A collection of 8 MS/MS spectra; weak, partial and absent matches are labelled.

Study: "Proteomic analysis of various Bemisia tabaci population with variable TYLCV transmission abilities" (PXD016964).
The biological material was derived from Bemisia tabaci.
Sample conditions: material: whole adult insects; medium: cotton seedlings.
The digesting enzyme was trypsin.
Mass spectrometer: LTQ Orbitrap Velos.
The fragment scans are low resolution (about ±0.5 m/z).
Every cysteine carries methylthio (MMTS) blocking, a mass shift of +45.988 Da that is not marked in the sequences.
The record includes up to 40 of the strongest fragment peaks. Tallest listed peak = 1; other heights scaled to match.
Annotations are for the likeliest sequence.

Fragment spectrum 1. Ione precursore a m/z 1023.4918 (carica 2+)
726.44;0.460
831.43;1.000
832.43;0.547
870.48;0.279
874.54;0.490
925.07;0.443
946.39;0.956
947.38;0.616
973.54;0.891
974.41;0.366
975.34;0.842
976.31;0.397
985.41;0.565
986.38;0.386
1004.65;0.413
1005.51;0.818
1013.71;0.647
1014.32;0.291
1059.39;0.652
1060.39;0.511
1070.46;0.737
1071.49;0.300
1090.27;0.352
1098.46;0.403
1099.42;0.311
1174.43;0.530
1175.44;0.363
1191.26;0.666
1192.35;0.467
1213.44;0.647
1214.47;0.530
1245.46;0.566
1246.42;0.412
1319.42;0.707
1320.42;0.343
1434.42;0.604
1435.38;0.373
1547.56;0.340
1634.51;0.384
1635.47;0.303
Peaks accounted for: 975.34 y8; 1090.27 y9; 1191.26 y10; 1319.42 y11; 1434.42 y12; 1547.56 y13; 1634.51 y14; 874.54 y15^2; 925.07 y16^2; 973.54 y17^2; 726.44 b7; 1070.46 b10; 1013.71 prec-H2O^2; 976.31 y8 isotope; 1071.49 b10 isotope; 1192.35 y10 isotope; 1320.42 y11 isotope; 1435.38 y12 isotope; 1635.47 y14 isotope
Call: VPTISIDKTDGCQMYLSK via the M+1 peak
Reliability: 99%
Chemical formula: C87H145N21O29S3; Calculated monoisotopic mass: 2043.9679 Da; Matched intensity: 47%; Cleavages seen: 10 of 17; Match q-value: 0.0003; Precursor neutral mass: 2044.969 Da (M+1 peak)

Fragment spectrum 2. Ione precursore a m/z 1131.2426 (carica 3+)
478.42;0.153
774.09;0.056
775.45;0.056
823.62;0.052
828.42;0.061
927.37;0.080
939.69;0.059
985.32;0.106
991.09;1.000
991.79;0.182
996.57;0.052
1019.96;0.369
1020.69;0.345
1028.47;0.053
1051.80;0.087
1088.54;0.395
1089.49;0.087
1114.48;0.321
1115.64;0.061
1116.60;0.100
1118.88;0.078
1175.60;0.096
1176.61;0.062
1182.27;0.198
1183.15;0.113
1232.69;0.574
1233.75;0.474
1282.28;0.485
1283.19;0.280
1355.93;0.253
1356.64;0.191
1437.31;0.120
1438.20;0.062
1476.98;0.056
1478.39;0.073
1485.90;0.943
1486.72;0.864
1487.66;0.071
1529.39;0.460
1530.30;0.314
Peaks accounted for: 991.79 y8; 1088.54 y9; 1175.60 y10; 774.09 y13^2; 823.62 y14^2; 939.69 y16^2; 996.57 y17^2; 1182.27 y20^2; 1232.69 y21^2; 1355.93 y23^2; 1437.31 y24^2; 1485.90 y25^2; 991.09 y25^3; 1529.39 y26^2; 1019.96 y26^3; 927.37 b8; 1028.47 b9; 1114.48 a10; 1282.28 y22^2 or b22^2; 1089.49 y9 isotope; 1176.61 y10 isotope
Call: GYISPYFVTNQENMTVELESPYILIVDKK via the M+1 peak
Reliability: 90%
Chemical formula: C156H240N34O48S; Calculated monoisotopic mass: 3389.7105 Da; Matched intensity: 62%; Cleavages seen: 13 of 28; Precursor neutral mass: 3390.706 Da (M+1 peak)

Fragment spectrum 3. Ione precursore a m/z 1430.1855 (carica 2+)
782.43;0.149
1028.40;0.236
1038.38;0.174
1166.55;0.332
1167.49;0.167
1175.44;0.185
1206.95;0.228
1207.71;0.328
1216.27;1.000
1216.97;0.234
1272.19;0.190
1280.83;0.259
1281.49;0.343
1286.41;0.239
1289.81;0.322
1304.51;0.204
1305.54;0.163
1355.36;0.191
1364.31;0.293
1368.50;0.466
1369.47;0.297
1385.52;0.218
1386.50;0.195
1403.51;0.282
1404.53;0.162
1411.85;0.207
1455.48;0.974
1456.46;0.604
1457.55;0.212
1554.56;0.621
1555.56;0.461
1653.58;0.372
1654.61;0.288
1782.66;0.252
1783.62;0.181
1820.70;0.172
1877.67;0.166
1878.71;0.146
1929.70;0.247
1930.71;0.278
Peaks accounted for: 1038.38 y10; 1281.49 y12; 1368.50 y13; 1455.48 y14; 1554.56 y15; 1653.58 y16; 1782.66 y17; 1929.70 y18; 1207.71 y23^2; 1272.19 y24^2; 1304.51 b12; 1403.51 b13; 1820.70 b17; 1877.67 b18; 1216.27 b24^2; 1289.81 b25^2; 1286.41 b12-H2O; 1385.52 b13-H2O; 1166.55 y11 or b23^2; 1305.54 b12 isotope; 1369.47 y13 isotope; 1404.53 b13 isotope; 1456.46 y14 isotope; 1555.56 y15 isotope; 1654.61 y16 isotope; 1783.62 y17 isotope; 1878.71 b18 isotope; 1930.71 y18 isotope
Call: TLTEGQAVEFEVVSSDKGPTAANVFCL via the M+1 peak
Reliability: 99%
Chemical formula: C124H196N30O43S2; Calculated monoisotopic mass: 2857.3514 Da; Matched intensity: 79%; Cleavages seen: 13 of 26; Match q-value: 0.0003; Precursor neutral mass: 2858.356 Da (M+1 peak)

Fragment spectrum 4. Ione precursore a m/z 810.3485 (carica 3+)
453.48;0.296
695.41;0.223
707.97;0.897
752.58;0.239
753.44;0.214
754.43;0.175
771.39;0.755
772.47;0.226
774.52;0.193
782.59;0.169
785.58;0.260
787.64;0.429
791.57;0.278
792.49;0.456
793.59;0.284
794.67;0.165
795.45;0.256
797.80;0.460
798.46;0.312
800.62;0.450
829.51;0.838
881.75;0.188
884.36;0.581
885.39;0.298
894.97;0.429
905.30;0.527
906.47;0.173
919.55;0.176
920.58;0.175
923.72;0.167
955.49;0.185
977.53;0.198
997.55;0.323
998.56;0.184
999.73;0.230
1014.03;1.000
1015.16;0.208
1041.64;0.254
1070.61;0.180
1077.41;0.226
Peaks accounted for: 695.41 y6; 905.30 y8; 1077.41 y10; 707.97 y13^2; 800.62 y14^2; 829.51 y15^2; 894.97 y16^2; 999.73 y18^2; 771.39 b6; 1041.64 b18^2; 772.47 b6 isotope; 906.47 y8 isotope
Call: WENPLMGWCSTGDPLSNM[Oxidation]SLK via the M+1 peak
Reliability: 60%
Could also be: WEN[Deamidated]PLMGWCSTGDPLSNM[Oxidation]SLK (prob. 25%)
The 1 Da shift has two readings: isotope or deamidation.
Precursor neutral mass: 2428.024 Da (M+1 peak)

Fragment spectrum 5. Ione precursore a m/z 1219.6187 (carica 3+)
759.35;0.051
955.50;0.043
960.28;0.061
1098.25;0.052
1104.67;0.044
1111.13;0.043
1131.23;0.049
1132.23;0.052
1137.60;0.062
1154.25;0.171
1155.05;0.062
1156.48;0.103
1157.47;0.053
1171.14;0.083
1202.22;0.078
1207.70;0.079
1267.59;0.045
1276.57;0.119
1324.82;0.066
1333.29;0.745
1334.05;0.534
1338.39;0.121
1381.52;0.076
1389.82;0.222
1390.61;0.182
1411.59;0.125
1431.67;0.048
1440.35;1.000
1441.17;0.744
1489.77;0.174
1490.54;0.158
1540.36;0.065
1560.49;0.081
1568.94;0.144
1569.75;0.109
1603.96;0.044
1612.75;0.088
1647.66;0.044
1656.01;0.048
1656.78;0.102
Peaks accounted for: 1156.48 y11; 1154.25 y22^2; 1333.29 y25^2; 1389.82 y26^2; 1440.35 y27^2; 1489.77 y28^2; 1540.36 y29^2; 1568.94 y30^2; 1612.75 y31^2; 1656.01 y32^2; 759.35 b8-H2O; 1276.57 y24^2 or y12-NH3; 1157.47 y11 isotope
Call: VFVSSGTVTINEDSSVQVLAEEAHPVENLDLSAAK via the M+1 peak
Reliability: 90%
Chemical formula: C158H255N41O58; Calculated monoisotopic mass: 3654.8265 Da; Matched intensity: 48%; Cleavages seen: 10 of 34; Precursor neutral mass: 3655.834 Da (M+1 peak)

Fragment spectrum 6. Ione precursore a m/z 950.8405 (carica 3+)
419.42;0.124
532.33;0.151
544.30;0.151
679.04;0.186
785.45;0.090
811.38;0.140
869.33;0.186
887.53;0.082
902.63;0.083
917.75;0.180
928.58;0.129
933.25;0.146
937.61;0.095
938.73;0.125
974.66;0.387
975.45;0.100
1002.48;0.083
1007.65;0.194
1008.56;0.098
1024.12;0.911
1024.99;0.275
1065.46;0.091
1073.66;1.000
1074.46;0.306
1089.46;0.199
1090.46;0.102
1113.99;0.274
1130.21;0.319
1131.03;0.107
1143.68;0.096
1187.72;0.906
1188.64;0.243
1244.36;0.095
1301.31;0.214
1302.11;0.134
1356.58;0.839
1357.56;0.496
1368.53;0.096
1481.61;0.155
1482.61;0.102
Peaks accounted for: 917.75 y17^2; 974.66 y18^2; 1024.12 y19^2; 1073.66 y20^2; 1130.21 y21^2; 1187.72 y22^2; 1244.36 y23^2; 1301.31 y25^2; 902.63 b9; 785.45 b8-H2O
Call: TFGGIDIVVNNASAIMLTGTLETPMKR via the M+1 peak
Reliability: 90%
Chemical formula: C124H209N33O39S2; Calculated monoisotopic mass: 2848.4827 Da; Matched intensity: 43%; Cleavages seen: 8 of 26; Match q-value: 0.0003; Precursor neutral mass: 2849.500 Da (M+1 peak)

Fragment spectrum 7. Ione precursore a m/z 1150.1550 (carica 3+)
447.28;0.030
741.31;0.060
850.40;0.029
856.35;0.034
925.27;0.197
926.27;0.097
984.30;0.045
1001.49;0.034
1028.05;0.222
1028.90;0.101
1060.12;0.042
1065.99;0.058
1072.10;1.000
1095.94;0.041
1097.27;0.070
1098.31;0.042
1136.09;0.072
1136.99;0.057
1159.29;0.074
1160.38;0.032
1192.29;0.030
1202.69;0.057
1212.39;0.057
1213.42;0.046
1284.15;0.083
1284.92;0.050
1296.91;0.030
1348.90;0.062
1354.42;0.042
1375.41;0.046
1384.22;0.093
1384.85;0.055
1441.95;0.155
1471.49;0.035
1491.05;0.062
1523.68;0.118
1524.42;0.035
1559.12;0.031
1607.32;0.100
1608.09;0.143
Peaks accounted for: 741.31 y7; 856.35 y8; 984.30 y9; 1212.39 y11; 1284.15 y22^2; 1348.90 y23^2; 1384.22 y24^2; 1441.95 y25^2; 1523.68 y26^2; 1559.12 y27^2; 1607.32 y28^2; 1072.10 y28^3; 1095.94 y29^3; 1159.29 b10; 1296.91 b22^2; 1354.42 b23^2; 1471.49 b25^2; 1028.05 y18^2 or b18-H2O^2; 1160.38 b10 isotope; 1213.42 y11 isotope
Call: YAPAYDAEYDPHPSYN[Deamidated]FAYDIQDAYTGDSK
Reliability: 35%
Could also be: YAPAYDAEYDPHPSYNFAYDIQDAYTGDSK via the M+1 peak (prob. 15%); YAPAYDAEYDPHPSYNFAYDIQ[Deamidated]DAYTGDSK (prob. 10%)
Precursor neutral mass: 3447.443 Da

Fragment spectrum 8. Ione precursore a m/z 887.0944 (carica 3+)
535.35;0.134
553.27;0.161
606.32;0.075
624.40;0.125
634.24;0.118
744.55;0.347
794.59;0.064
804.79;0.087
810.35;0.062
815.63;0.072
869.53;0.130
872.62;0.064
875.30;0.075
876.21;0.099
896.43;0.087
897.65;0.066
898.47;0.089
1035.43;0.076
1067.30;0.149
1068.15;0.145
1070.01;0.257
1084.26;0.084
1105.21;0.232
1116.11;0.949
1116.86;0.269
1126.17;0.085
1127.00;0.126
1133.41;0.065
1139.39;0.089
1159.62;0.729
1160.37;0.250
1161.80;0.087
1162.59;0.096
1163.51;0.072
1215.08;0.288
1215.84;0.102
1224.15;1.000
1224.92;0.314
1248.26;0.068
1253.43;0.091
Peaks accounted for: 634.24 y5; 896.43 y7; 1139.39 y9; 1253.43 y10; 869.53 y14^2; 1116.11 y19^2; 1159.62 y20^2; 1224.15 y21^2; 1215.08 y21-H2O^2; 1127.00 b20-H2O^2; 1248.26 b22-H2O^2; 1067.30 y18^2 or b10-H2O
Call: VLESPPEIGYDALNNEYVNMIEK plus a sodium ion in place of a proton (+21.982 Da), site not determined
Reliability: 40%
Precursor neutral mass: 2658.261 Da